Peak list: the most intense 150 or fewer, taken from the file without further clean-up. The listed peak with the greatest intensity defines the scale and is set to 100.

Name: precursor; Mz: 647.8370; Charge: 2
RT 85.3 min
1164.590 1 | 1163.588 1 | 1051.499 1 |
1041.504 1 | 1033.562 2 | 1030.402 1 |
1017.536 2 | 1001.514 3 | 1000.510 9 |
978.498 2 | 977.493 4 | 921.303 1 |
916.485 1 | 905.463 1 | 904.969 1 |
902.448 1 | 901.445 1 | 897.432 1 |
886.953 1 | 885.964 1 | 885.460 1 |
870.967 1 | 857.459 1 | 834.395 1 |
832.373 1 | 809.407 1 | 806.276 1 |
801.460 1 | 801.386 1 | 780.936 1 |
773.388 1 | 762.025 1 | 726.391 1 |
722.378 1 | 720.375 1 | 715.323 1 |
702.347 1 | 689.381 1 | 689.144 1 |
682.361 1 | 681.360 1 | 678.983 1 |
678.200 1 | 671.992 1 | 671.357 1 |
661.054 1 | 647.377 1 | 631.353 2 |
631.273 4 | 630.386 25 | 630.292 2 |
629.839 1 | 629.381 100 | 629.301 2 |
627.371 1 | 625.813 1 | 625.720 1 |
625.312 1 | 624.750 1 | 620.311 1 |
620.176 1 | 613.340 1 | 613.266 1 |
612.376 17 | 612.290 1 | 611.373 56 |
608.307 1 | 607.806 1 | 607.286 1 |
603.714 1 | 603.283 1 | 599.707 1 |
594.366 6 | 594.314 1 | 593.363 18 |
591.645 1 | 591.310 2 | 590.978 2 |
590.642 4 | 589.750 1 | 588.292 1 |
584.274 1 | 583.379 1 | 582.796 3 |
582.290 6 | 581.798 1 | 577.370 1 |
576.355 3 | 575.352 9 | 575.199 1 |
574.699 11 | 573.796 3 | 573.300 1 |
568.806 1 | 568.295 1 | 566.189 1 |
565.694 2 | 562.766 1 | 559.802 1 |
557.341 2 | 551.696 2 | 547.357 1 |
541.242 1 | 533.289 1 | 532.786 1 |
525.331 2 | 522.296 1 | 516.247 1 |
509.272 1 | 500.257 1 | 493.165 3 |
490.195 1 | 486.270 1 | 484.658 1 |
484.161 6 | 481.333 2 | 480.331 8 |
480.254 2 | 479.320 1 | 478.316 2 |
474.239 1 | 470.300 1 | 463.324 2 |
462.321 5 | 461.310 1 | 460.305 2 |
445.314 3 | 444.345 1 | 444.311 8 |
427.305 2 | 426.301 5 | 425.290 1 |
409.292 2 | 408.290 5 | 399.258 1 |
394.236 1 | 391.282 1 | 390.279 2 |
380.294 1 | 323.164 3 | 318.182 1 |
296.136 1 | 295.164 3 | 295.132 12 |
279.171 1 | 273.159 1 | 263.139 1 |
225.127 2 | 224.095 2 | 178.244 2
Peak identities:
295.164: y2
318.182: b3
394.236: y3
486.270: b5
522.296: y4
573.300: b6
702.347: b7
722.378: y6
773.388: b8
809.407: y7
901.445: b9
902.448: b9 M+1
977.493: y9
978.498: y9 M+1
1000.510: b10
1001.514: b10 M+1
1163.588: b11
Proposed peptides:
1. GLFPASEAQVYL - 0.90
Formula: C61H91N13O18 | Calculated monoisotopic mass: 1293.6605 Da | Mass error: -0.8 ppm | Cleavages seen: 8 of 11 | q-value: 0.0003 | Precursor neutral mass: 1293.659 Da | Residues the ladder does not order: G1-F3, P4-A5
Apparently also in the isolation window: KLLDTMVDTFL/2 at m/z 648.35, with y2 279.171, b4 470.300, y5 594.314, b8 916.485, b9 1017.536, b10 1164.590

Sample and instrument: The sample comes from Homo sapiens. These peptides were analyzed without prior protease digestion. Fragmentation | CID.